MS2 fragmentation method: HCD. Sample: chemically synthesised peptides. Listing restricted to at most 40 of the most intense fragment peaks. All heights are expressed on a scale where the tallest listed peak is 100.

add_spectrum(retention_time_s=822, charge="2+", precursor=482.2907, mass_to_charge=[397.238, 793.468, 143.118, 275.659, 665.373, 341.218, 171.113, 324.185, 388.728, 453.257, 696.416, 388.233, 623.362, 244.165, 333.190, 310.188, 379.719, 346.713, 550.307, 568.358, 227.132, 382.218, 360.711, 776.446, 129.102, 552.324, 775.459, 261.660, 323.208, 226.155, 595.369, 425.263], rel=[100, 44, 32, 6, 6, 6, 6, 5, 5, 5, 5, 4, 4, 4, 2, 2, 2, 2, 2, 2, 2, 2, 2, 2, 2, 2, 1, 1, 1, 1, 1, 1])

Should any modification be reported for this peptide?
No, there is none to report.

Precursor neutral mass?
962.567 Da; that is (m/z − 1.00728) times 2.

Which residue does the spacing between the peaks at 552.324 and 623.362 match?
The two peaks differ by 71.038; this matches alanine (A), residue mass 71.037.

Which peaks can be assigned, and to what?
129.102 = y(1)-H2O, 143.118 = a(2), 171.113 = b(2), 226.155 = y(2)-H2O, 244.165 = y(2), 323.208 = y(3)-H2O, 341.218 = y(3), 360.711 = b(7)(2+), 382.218 = internal PQR, 388.728 = y(7)-NH3(2+), 397.238 = y(7)(2+), 453.257 = internal PQRA, 550.307 = internal PQRAP, 552.324 = b(5), 568.358 = y(5), 595.369 = a(6), 623.362 = b(6), 696.416 = y(6), 776.446 = y(7)-NH3, 793.468 = y(7)

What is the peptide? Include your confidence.
GIPQRAPPK 0.99

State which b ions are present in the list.
b2, b5, b6 and b7.

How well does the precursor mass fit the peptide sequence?
The calculated m/z equals 482.2904; accordingly, the error equals +0.7 ppm.

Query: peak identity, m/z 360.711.
Ion: b(7)(2+). m/z: 360.711. Corresponds to the first 7 residues (GIPQRAP), charge 2+.